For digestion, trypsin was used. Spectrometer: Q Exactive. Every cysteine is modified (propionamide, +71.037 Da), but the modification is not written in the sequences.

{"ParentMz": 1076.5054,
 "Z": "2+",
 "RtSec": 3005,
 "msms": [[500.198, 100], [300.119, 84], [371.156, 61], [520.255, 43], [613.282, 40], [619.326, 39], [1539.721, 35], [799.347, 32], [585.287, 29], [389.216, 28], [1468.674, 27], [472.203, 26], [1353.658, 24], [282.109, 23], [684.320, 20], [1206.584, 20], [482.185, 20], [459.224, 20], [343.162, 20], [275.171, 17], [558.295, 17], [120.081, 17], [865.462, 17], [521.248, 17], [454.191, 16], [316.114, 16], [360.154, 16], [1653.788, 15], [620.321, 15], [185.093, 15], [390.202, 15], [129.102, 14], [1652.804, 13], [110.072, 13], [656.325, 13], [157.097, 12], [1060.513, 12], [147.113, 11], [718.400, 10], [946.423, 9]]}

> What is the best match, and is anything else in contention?
PSDAELADFEPDFVVMNGAK
Confidence in the match: high, 99%

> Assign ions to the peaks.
{"imm(F)": 120.081, "y1-H2O": 129.102, "y1": 147.113, "a2": 157.097, "b2": 185.093, "y3": 275.171, "b3-H2O": 282.109, "b3": 300.119, "int(DAE)": 316.114, "a4": 343.162, "int(PDF)": 360.154, "b4": 371.156, "y4": 389.216, "int(PDFV)": 459.224, "a5": 472.203, "b5-H2O": 482.185, "b5": 500.198, "y5": 520.255, "int(PDFVV)": 558.295, "a6": 585.287, "b6": 613.282, "y6": 619.326, "a7": 656.325, "b7": 684.320, "y7": 718.400, "b8": 799.347, "y8": 865.462, "b9": 946.423, "y10-NH3": 1060.513, "y11": 1206.584, "y12": 1353.658, "y13": 1468.674, "y14": 1539.721, "y15": 1652.804}

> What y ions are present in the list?
y1, y3, y4, y5, y6, y7, y8, y11, y12, y13, y14 and y15.

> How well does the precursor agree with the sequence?
Theoretical m/z 1076.4988; mass error +6.1 ppm.